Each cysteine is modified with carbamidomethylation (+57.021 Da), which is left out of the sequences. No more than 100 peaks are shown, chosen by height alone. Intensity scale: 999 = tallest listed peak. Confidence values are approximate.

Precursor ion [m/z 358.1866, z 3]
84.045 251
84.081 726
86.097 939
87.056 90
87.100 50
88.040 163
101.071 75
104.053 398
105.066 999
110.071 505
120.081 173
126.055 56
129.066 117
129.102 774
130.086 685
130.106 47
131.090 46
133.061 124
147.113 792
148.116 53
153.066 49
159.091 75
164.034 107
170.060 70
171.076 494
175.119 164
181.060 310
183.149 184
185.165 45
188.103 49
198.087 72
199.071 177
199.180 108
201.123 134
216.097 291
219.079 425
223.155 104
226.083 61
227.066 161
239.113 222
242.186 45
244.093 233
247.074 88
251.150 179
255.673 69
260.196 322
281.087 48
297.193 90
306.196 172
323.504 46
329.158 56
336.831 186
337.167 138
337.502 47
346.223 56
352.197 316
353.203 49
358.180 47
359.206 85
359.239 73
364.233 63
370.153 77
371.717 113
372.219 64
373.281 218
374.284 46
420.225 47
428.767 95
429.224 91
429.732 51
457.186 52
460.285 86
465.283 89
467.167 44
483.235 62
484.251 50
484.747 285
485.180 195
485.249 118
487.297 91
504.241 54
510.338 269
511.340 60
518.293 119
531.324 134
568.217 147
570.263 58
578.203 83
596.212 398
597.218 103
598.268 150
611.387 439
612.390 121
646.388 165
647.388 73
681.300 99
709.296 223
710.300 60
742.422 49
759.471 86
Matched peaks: 147.113: y1 | 260.196: y2 | 373.281: y3 | 510.338: y4 | 255.673: y4^2 | 611.387: y5 | 306.196: y5^2 | 742.422: y6 | 371.717: y6^2 | 216.097: b2 | 129.102: y1-H2O | 130.086: y1-NH3 | 242.186: y2-H2O | 297.193: y5-H2O^2 | 420.225: y7-H2O^2 | 484.251: y8-H2O^2 | 484.747: y8-NH3^2 | 198.087: b2-H2O | 199.071: b2-NH3 | 188.103: a2 | 352.197: THI internal | 364.233: HII internal | 370.153: MTH internal | 465.283: THII internal | 483.235: MTHI internal | 485.180: N(+0.98)MTH internal | 84.045: immonium Q-NH3 | 84.081: immonium K-NH3 | 86.097: immonium L/I | 101.071: immonium Q | 104.053: immonium M | 110.071: immonium H | 87.100: immonium L/I 13C | 130.106: y1-H2O 13C | 131.090: y1-NH3 13C | 148.116: y1 13C | 353.203: THI internal 13C | 372.219: y6^2 13C | 374.284: y3 13C | 485.249: y8-NH3^2 13C | 511.340: y4 13C | 612.390: y5 13C
Proposed sequence: SQN(+0.98)MTHIIK (0.99)
Theoretical neutral mass: 1071.5383 Da
Intensity explained: 53%
Protein: Collagen alpha-6(VI) chain (COL6A6, A6NMZ7)
Location: 196-204
Protein's organism: Homo sapiens
Measured neutral mass: 1071.538 Da
Order taken from the database: S1-Q2

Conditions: In terms of species, the sample is from Homo sapiens. Sample details: material: lung tissue; clinical group: adjacent non-malignant lung tissue; method: nanoLC-MS/MS, Q Exactive Plus, data-dependent, label-free. Fragmented by HCD.